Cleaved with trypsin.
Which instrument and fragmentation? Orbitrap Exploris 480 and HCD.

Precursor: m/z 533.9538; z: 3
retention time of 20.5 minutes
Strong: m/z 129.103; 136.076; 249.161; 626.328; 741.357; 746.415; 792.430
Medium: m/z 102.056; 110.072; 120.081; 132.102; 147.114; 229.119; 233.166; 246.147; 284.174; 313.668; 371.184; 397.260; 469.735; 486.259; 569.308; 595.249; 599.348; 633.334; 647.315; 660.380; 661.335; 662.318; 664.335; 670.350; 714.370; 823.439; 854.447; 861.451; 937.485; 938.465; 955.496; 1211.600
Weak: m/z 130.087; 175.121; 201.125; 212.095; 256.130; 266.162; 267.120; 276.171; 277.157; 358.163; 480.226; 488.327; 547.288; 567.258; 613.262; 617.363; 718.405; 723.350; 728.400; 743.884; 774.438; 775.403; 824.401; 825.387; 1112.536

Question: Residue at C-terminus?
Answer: Lysine [K].

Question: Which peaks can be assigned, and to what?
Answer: 147.114 [y1+ +K], 284.174 [y2+ +H], 397.260 [y3+ +L], 569.308 [y5+ +GD], 626.328 [y6+ +G], 313.668 [y6++], 741.357 [y7+ +D], 371.184 [y7++], 854.447 [y8+ +I], 1112.536 [y10+ +EE], 1211.600 [y11+ +V], 670.350 [y12++ +K], 743.884 [y13++ +F], 488.327 [b4+], 617.363 [b5+ +E], 746.415 [b6+ +E], 129.103 [y1-H2O+], 130.087 [y1-NH3+], 266.162 [y2-H2O+], 723.350 [y7-H2O+], 728.400 [b6-H2O+], 233.166 [a2+], 201.125 [internal-VE-CO], 229.119 [internal-VE], 276.171 [internal-FK], 358.163 [internal-VEE], 486.259 [internal-KVEE], 102.056 [imm. E], 110.072 [imm. H], 120.081 [imm. F]

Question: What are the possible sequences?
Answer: LFKVEEIDGGDLHK (confidence 0.99)
Further peaks fit a co-eluting peptide: LYKPASYNL/2 at m/z 534.79, with 132.102 [y1+], 246.147 [y2+], 277.157 [b2+], 660.380 [b6+], 664.335 [y6+], 792.430 [y7+], 823.439 [b7+], 937.485 [b8+], 955.496 [y8+]